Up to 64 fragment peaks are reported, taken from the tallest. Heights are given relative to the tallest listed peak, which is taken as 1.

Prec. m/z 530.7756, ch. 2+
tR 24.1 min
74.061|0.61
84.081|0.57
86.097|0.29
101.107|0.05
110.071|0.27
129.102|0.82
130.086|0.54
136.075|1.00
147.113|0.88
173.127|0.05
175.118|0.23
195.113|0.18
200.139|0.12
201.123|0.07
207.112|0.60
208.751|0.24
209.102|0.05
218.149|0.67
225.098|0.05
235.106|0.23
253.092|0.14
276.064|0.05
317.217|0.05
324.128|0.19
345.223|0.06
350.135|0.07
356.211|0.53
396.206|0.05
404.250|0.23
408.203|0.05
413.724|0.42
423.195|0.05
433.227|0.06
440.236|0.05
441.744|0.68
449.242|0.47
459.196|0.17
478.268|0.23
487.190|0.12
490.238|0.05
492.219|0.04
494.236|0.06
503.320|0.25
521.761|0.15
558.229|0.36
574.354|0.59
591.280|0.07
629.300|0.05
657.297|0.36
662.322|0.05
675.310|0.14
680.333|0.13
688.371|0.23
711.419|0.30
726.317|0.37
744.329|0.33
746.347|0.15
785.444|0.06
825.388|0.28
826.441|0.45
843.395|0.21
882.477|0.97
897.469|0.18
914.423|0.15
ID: YADHAVSVAK
Posterior probability: 99%
Modified residues: none; Chemical formula: C47H73N13O15; Monoisotopic mass: 1059.5349 Da; Mass error: +1.6 ppm; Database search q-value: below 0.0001; From protein: Phosphate-specific transport system accessory protein PhoU (RAM_46175, A0A9R0UEB2); Protein positions: 193-202; Precursor neutral mass: 1059.537 Da
Peak annotations:
147.113 → y1
218.149 → y2
317.217 → y3
404.250 → y4
503.320 → y5
574.354 → y6
711.419 → y7
356.211 → y7++
826.441 → y8
413.724 → y8++
897.469 → y9
449.242 → y9++
235.106 → b2
350.135 → b3
487.190 → b4
558.229 → b5
657.297 → b6
744.329 → b7
843.395 → b8
914.423 → b9
129.102 → y1-H2O
130.086 → y1-NH3
200.139 → y2-H2O
201.123 → y2-NH3
440.236 → y9-H2O++
726.317 → b7-H2O
825.388 → b8-H2O
207.112 → a2
459.196 → a4
629.300 → a6
521.761 → precursor-H2O++
209.102 → internal-HA
225.098 → internal-DH-CO
253.092 → internal-DH
324.128 → internal-ADH
423.195 → internal-DHAV
84.081 → imm K-NH3
101.107 → imm K
110.071 → imm H
136.075 → imm Y

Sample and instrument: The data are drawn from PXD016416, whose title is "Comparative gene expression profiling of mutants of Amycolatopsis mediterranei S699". Derived from Amycolatopsis mediterranei S699. Sample details: material: cells. Peptides were generated by digestion with trypsin. Mass spectrometer used: Q Exactive.